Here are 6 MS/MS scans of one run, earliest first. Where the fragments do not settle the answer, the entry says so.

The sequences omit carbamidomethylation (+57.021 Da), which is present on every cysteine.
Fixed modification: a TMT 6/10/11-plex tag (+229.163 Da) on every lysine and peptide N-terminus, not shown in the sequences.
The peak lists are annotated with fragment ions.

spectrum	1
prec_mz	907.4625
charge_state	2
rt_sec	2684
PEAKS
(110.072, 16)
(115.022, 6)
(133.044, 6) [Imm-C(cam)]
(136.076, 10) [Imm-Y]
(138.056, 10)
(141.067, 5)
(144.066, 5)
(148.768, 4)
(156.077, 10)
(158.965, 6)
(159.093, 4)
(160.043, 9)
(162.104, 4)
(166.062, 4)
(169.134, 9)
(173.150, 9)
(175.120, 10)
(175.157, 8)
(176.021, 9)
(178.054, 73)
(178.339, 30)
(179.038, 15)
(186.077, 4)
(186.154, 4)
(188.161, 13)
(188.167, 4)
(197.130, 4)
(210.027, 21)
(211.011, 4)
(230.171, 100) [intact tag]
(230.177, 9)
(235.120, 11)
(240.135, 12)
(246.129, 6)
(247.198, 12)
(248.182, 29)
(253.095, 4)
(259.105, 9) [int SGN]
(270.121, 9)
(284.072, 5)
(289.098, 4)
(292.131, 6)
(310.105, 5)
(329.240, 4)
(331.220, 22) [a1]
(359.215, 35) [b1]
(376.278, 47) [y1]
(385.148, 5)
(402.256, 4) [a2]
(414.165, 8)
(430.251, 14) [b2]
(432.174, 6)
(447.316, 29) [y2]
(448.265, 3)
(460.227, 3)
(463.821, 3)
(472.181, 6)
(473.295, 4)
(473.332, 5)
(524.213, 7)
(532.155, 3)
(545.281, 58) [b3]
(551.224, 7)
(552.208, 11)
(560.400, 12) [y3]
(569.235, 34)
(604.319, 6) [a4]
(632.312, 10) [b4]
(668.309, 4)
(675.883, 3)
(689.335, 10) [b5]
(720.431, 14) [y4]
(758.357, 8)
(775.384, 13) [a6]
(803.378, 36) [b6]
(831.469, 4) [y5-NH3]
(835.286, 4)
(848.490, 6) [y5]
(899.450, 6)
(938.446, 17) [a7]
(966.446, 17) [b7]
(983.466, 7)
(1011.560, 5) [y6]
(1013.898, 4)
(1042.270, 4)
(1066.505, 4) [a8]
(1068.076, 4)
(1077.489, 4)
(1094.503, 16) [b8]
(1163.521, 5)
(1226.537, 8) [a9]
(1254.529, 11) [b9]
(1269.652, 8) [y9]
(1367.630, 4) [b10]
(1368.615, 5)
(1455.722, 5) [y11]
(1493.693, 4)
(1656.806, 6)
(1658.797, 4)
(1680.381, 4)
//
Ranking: {"EADSGNYQCIAK": "99%"}
Monoisotopic mass: 1812.9082 Da; Backbone bonds with an ion: 11 of 11

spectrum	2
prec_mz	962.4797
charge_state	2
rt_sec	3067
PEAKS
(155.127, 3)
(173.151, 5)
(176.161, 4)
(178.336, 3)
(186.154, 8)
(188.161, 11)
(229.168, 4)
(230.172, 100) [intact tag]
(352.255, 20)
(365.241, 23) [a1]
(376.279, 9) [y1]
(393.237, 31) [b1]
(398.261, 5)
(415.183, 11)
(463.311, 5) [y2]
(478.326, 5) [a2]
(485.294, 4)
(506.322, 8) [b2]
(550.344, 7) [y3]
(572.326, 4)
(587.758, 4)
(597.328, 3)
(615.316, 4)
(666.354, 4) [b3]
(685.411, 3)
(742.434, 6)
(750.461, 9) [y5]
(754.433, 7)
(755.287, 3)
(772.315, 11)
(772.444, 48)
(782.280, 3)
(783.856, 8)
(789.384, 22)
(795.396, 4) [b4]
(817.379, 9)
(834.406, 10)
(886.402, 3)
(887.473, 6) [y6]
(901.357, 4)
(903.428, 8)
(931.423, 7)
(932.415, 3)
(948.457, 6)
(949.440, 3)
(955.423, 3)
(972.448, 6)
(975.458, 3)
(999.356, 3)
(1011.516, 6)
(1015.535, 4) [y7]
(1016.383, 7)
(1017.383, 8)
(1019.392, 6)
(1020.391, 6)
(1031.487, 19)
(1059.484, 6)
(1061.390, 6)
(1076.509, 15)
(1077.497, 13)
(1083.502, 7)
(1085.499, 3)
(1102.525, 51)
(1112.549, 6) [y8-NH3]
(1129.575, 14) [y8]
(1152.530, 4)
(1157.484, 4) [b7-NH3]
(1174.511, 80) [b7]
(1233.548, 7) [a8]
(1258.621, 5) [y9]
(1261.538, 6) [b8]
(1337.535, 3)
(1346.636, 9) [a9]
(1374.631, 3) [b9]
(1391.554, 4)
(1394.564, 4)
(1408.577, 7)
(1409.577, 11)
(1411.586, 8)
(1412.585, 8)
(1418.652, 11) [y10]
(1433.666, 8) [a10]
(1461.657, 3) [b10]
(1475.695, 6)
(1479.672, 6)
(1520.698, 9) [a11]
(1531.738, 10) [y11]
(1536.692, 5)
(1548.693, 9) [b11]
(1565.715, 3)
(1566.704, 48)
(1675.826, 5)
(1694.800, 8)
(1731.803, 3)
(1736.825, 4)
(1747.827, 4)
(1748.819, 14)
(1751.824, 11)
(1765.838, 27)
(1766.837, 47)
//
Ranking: {"YICENQDSISSK with a sodium ion in place of a proton (+21.982 Da) (unlocalised)": "90%"}

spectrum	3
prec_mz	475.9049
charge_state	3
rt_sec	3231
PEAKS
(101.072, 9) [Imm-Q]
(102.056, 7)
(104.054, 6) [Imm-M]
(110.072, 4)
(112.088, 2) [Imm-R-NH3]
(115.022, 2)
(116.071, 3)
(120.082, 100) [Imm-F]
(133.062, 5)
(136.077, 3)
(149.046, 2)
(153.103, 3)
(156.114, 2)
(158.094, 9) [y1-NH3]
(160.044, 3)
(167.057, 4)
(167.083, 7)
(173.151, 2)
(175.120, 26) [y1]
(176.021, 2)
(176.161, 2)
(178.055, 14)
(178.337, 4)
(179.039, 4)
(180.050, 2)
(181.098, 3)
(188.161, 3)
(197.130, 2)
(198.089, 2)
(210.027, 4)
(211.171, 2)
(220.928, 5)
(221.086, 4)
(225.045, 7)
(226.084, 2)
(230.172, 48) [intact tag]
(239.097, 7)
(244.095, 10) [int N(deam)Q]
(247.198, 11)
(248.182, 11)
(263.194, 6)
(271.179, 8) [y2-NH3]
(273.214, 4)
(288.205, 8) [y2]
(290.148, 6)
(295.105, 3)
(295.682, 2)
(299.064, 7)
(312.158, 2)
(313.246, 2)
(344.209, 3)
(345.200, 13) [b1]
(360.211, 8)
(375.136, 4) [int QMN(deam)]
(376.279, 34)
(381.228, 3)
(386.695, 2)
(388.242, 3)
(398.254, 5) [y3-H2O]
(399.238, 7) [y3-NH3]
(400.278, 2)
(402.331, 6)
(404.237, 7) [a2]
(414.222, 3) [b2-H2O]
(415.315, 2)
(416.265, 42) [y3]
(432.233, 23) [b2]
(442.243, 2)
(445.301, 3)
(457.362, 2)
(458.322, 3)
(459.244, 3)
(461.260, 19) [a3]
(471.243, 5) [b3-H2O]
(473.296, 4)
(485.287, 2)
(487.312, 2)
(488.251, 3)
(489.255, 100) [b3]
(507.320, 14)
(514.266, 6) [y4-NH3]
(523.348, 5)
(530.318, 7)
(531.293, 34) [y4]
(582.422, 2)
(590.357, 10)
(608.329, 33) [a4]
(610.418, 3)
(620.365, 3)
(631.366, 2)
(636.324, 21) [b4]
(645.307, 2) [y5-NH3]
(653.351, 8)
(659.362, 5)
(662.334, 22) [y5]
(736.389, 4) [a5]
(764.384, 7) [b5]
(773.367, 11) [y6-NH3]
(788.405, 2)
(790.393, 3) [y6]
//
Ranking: {"DSGFQMN(deam)QLR": "99%"}
Monoisotopic mass: 1424.6921 Da; Backbone bonds with an ion: 9 of 9

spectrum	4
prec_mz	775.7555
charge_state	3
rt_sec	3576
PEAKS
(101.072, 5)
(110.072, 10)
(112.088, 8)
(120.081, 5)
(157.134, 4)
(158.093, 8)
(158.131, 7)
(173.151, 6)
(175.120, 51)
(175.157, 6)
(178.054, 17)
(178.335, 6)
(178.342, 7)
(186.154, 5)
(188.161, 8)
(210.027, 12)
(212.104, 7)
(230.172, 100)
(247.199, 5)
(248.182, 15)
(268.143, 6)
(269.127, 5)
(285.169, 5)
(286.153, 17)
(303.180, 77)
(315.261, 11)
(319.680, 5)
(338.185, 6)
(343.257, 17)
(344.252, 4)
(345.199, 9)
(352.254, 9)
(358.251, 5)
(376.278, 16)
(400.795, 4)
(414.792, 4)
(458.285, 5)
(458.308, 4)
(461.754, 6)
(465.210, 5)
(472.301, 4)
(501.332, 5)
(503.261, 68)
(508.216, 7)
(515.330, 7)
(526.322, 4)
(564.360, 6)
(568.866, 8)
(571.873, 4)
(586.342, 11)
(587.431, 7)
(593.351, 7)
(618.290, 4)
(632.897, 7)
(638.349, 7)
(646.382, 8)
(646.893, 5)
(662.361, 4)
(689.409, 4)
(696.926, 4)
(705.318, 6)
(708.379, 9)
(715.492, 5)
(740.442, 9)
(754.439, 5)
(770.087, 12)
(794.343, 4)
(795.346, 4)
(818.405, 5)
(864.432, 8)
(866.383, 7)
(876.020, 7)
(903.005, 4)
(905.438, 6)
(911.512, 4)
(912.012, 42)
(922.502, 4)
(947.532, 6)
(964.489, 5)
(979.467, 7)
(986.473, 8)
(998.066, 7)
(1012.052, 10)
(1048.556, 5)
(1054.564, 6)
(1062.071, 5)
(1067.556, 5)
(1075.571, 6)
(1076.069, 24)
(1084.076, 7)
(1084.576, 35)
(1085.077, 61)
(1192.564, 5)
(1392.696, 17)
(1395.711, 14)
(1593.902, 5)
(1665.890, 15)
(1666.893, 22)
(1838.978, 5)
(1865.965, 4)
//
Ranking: unassigned

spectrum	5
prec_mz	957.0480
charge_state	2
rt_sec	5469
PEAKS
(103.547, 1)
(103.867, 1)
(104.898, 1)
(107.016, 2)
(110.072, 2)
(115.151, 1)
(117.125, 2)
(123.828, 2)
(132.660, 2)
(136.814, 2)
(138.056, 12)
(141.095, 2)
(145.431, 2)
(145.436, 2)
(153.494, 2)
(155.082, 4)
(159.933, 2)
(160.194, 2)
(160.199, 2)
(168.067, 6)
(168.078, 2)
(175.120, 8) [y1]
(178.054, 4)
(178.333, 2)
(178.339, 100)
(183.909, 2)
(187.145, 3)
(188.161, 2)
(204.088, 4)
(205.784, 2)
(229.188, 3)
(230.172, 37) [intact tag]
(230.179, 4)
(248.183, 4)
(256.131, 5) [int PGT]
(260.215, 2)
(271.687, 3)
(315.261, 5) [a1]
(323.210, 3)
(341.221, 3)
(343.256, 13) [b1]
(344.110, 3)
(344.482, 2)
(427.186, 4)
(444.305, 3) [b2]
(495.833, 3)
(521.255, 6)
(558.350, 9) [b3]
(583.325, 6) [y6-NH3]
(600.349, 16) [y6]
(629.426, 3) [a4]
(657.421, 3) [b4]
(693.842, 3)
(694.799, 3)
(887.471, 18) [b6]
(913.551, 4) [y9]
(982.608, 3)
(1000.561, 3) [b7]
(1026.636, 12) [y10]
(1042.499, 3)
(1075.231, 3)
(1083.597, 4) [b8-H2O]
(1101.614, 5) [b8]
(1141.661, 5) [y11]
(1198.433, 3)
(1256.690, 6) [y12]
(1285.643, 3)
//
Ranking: {"LTNVDDITLVPGTLGR": "99%"}
Monoisotopic mass: 1912.0832 Da; Backbone bonds with an ion: 10 of 15

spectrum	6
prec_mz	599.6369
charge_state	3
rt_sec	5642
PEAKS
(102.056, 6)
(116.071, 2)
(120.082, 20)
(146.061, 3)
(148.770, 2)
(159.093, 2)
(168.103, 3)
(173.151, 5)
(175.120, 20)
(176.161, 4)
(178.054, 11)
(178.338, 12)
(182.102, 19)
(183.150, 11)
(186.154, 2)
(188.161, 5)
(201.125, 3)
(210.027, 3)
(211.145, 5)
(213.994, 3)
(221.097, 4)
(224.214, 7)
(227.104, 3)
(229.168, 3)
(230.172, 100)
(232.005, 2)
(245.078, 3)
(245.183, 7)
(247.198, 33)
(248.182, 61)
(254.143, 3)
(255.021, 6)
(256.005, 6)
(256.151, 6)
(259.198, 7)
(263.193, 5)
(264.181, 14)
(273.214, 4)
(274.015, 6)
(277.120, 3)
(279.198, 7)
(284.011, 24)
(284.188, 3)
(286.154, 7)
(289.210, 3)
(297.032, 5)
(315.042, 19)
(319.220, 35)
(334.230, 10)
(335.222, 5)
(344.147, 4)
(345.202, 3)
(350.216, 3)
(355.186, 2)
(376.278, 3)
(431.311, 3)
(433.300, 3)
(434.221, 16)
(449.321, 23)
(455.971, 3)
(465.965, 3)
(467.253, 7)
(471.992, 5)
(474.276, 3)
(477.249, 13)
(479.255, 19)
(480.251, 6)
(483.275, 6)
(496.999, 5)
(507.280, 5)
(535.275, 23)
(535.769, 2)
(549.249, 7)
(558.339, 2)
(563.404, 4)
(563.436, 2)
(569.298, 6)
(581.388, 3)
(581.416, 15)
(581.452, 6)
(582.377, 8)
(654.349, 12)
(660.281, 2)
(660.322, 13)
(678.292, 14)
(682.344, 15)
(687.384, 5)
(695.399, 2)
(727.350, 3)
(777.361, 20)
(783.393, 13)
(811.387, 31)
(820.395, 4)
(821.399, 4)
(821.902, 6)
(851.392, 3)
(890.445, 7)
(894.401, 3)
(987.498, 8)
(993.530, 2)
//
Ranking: none found

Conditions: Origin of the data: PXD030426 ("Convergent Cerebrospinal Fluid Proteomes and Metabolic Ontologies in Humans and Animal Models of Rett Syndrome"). The study covers Homo sapiens and Rattus norvegicus. The study compares proteomes of wild type and Mecp2 knockout rat cortex, hippocampus and cerebrospinal fluid at postnatal day 25, cerebrospinal fluid of Rett syndrome patients before and after recombinant IGF-1 treatment, and LUHMES neurons carrying Mecp2 knockout or disease-associated point mutations. Tissue and cell samples were TMT-labelled; cerebrospinal fluid was measured label-free. Only two TMT pooled runs are deposited here. Proteolytic enzyme: trypsin. Spectra were acquired by HCD fragmentation; the instrument was Orbitrap Fusion Lumos.